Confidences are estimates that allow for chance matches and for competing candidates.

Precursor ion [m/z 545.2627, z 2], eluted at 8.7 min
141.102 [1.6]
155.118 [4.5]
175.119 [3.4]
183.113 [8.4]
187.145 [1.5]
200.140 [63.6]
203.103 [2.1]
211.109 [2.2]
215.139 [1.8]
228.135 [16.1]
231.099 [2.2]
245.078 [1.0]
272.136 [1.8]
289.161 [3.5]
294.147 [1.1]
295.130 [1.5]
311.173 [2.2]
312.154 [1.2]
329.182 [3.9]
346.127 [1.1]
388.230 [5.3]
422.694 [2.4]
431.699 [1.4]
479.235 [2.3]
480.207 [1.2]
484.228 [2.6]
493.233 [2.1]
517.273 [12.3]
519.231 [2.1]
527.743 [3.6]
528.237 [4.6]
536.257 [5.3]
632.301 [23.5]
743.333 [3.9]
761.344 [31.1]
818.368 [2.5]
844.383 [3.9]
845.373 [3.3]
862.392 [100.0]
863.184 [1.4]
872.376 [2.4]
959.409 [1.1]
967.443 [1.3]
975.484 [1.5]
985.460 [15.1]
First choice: NLTEDEVNR
P(correct): 99%
Modifications: none
Chemical formula: C43H72N14O19
Monoisotopic mass: 1088.5098 Da
Mass error: +0.9 ppm
Share of listed intensity explained: 83%
Backbone bonds with an ion: 8 of 8
Measured neutral mass: 1088.511 Da
Order taken from the database: none
What each peak is:
175.119,y1
187.145,LT-CO internal
200.140,a2
203.103,TE-CO internal
211.109,b2-NH3
215.139,LT internal
228.135,b2
231.099,TE internal
245.078,ED internal
272.136,y2-NH3
289.161,y2
311.173,b3-H2O
312.154,b3-NH3
329.182,b3
346.127,TED internal
388.230,y3
422.694,y7-H2O^2
431.699,y7^2
479.235,y8-H2O^2
517.273,y4
536.257,prec-H2O^2
632.301,y5
743.333,y6-H2O
761.344,y6
844.383,y7-H2O
862.392,y7
975.484,y8

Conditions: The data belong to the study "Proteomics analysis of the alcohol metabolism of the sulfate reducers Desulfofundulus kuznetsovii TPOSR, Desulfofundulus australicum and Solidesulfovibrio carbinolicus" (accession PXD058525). Conditions of this sample: organism: Desulfofundulus kuznetsovii; strain: TPOSR; material: cells; genotype: wild type; treatment: electron donor: butanol; dose: 5 mM; medium: sulfate basal medium with cobalt and vitamin B12; time: mid-exponential phase; setting: 55 °C. The digestion used trypsin. For these measurements the instrument was Orbitrap Exploris 480 and fragmentation was done by HCD.